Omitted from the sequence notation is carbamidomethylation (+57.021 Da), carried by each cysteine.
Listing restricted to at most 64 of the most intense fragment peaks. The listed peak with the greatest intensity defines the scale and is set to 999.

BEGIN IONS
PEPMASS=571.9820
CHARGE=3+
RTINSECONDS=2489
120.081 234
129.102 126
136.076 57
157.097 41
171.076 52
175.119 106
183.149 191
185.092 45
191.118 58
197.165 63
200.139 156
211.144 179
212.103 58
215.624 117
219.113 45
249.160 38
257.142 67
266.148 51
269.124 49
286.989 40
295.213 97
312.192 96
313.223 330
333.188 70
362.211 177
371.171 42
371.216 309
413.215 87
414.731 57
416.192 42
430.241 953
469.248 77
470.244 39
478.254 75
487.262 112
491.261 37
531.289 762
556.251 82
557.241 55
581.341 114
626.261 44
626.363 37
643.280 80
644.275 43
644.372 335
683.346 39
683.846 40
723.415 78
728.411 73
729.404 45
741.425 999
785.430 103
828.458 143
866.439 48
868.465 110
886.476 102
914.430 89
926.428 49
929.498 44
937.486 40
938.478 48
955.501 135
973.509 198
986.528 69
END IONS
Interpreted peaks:
* 120.081 = imm. F
* 157.097 = internal-SP-CO
* 175.119 = y1
* 183.149 = internal-IP-CO
* 185.092 = internal-SP
* 200.139 = b2
* 211.144 = internal-IP
* 212.103 = internal-PN
* 215.624 = y4(2+)
* 257.142 = y5-H2O(2+)
* 266.148 = y5(2+)
* 269.124 = internal-PNG
* 295.213 = b3-H2O
* 312.192 = internal-PLT
* 313.223 = b3
* 333.188 = y3
* 362.211 = y7-H2O(2+)
* 371.216 = y7(2+)
* 413.215 = y4-NH3
* 414.731 = y8(2+)
* 416.192 = internal-PNGF
* 430.241 = y4
* 478.254 = b10-H2O(2+)
* 487.262 = b10(2+)
* 531.289 = y5
* 581.341 = b6
* 626.363 = y6-H2O
* 644.372 = y6
* 723.415 = y7-H2O
* 728.411 = b7
* 741.425 = y7
* 785.430 = b8
* 828.458 = y8
* 868.465 = b9-H2O
* 886.476 = b9
* 929.498 = y9
* 955.501 = b10-H2O
* 973.509 = b10
* 986.528 = y10
Top candidate: KAIPNGFGTSPLTPSAR
How sure: 99%
Monoisotopic mass: 1712.9210 Da; Error: +1.9 ppm; Matched intensity: 84%; Protein match: Nuclear distribution protein nudE-like 1 (NDEL1, Q9GZM8); Organism: Homo sapiens; Measured neutral mass: 1712.924 Da; Residues the ladder does not order: K1-A2, P4-G6, S15-A16

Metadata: The material is from Homo sapiens. MS2 fragmentation method: HCD.